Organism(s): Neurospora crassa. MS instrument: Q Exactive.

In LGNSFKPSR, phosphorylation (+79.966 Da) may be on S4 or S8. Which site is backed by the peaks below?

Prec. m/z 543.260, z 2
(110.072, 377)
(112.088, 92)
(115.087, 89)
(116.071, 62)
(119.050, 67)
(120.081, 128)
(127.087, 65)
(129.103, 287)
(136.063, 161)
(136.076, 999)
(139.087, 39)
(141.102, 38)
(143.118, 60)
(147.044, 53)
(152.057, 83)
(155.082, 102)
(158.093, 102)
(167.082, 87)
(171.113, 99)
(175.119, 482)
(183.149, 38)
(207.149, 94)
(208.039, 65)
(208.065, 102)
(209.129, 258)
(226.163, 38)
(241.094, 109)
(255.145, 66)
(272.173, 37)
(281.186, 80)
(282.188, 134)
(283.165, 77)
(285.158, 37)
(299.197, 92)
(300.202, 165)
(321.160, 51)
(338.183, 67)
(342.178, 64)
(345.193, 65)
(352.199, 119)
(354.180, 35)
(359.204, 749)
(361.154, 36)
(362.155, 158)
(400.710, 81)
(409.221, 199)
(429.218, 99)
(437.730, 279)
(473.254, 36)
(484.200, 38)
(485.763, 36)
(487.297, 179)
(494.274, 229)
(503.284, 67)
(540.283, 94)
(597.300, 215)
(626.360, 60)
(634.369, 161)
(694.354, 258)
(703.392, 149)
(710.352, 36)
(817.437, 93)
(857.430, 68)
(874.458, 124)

The modification lies on S4, hence LGNS(+79.97)FKPSR. A modification at S4 accounts for y3 at 359.204, y4 at 487.297 and y5 at 634.369, whereas one at S8 does not.

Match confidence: 99%
Peak identities: 112.09 (imm R-17) | 120.08 (imm F) | 143.12 (a2) | 158.09 (y1-17) | 171.11 (b2) | 175.12 (y1) | 285.16 (b3) | 342.18 (y3-17) | 352.20 (y6-98(2+)) | 354.18 (b4-98) | 359.20 (y3) | 409.22 (y7-98(2+)) | 437.73 (y8-98(2+)) | 487.30 (y4) | 494.27 (precursor-98(2+)) | 634.37 (y5) | 703.39 (y6-98) | 817.44 (y7-98) | 874.46 (y8-98)